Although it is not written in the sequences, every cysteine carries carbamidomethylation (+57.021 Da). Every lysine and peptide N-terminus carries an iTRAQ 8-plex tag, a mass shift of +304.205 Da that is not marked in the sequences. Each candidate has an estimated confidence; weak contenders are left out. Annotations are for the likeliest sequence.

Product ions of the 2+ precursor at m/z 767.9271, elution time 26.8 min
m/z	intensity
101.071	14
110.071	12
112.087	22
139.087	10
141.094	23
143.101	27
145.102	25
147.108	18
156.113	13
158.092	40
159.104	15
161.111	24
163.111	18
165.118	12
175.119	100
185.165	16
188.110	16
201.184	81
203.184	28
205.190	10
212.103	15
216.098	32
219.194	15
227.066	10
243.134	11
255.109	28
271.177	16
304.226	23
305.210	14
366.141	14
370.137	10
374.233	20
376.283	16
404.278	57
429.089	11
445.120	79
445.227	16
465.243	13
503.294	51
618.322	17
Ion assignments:
- y1, 175.119
- b1, 404.278
- y4, 503.294
- y1-NH3, 158.092
- immonium R-NH3, 112.087
- y5, 618.322
- y2-NH3, 271.177
- a1, 376.283
- y7 2+, 445.227
- intact tag, 305.210
- immonium Q, 101.071
Sequence: VIEDRDSQLR (99%)
Modified residues: only the fixed ones; Elemental formula: C57[13C]7H111N20[15N]O22; Error: -1.4 ppm; Share of listed intensity explained: 37%; Bond coverage: 5 of 9; Source protein: Nuclear pore complex protein Nup93 (Nup93, Q66HC5); Order not shown by the fragments: I2-E3, D4-R5, S7-L9

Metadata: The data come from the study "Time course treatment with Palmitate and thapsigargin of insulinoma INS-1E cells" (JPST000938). Organism: Rattus rattus. Digest: trypsin. The mass spectrometer used was LTQ Orbitrap Velos, with HCD as the fragmentation method.